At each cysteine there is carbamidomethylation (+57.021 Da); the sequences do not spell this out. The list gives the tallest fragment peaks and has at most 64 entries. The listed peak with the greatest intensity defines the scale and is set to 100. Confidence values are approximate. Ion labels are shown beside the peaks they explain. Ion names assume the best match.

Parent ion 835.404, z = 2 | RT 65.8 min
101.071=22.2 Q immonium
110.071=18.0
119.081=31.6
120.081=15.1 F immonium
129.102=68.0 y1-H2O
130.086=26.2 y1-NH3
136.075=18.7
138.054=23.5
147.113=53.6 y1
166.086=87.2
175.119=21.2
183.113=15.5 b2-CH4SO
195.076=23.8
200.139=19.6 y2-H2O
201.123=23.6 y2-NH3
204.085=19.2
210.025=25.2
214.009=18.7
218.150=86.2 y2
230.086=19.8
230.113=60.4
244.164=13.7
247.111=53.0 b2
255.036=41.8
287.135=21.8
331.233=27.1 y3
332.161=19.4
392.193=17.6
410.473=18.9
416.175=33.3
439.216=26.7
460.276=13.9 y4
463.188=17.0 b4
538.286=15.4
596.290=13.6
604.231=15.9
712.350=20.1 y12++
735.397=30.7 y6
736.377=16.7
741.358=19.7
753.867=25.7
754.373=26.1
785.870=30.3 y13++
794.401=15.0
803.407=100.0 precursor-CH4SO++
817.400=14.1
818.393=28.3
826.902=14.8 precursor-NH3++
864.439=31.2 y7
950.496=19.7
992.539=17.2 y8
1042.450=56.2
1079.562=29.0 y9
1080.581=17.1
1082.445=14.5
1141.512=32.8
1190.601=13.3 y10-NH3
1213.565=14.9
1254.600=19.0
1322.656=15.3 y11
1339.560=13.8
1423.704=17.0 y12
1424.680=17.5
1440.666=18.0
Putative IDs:
  VM(+15.99)TDQSKEFQEIAK	99%
PTMs: oxidation on M2; Theoretical neutral mass: 1668.8029 Da; Matched intensity: 44%; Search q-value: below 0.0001; Neutral mass: 1668.793 Da; Residues whose order the peaks leave open: F9-Q10

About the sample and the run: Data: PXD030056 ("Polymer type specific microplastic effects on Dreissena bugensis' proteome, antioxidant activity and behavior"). In terms of species, the sample is from Dreissena rostriformis bugensis. Experimental condition: material: digestive gland. Peptides were generated by digestion with trypsin. Instrument for these spectra: Q Exactive HF-X.